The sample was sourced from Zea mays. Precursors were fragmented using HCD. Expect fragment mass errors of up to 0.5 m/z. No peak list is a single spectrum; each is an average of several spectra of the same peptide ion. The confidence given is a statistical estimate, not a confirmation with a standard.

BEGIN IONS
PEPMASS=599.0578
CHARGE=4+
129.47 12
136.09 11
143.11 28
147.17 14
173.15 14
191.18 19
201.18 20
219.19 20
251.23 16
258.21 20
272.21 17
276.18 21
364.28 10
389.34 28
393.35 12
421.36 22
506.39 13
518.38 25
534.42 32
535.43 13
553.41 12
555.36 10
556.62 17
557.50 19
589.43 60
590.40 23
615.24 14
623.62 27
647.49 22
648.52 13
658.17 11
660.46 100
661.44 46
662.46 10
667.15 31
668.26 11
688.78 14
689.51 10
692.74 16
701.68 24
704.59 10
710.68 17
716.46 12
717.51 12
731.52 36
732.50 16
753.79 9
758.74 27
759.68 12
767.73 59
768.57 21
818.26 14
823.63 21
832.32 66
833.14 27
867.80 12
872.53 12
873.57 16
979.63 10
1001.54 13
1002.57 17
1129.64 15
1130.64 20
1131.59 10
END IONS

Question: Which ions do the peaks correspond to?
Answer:
147.17,y1 +K
276.18,y2 +E
389.34,y3 +L
518.38,y4 +E
589.43,y5 +A
660.46,y6 +A
731.52,y7 +A
421.36,b4
534.42,b5 +L
647.49,b6 +L
704.59,b7 +G
979.63,b9 +FQ
623.62,b11²⁺ +HE
667.15,b12²⁺ +S
710.68,b13²⁺ +S
767.73,b14²⁺ +N
832.32,b15²⁺ +E
867.80,b16²⁺ +A
258.21,y2-H2O
1130.64,y11-H2O
393.35,a4
535.43,b5 M+1
590.40,y5 M+1
661.44,y6 M+1
732.50,y7 M+1
1131.59,y11-H2O M+1

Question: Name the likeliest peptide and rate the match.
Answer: GILHLLGFQHESSNEAAAELEK [99%]

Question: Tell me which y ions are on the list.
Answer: y1, y2, y3, y4, y5, y6 and y7.

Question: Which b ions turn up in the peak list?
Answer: b4, b5, b6, b7, b9, b11, b12, b13, b14, b15 and b16.

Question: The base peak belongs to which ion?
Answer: The ion observed at m/z 660.46 is y6. It represents the last 6 residues (AAELEK), charge 1+.

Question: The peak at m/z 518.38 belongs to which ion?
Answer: At m/z 518.38: y4, corresponding to the last 4 residues (ELEK), charge 1+.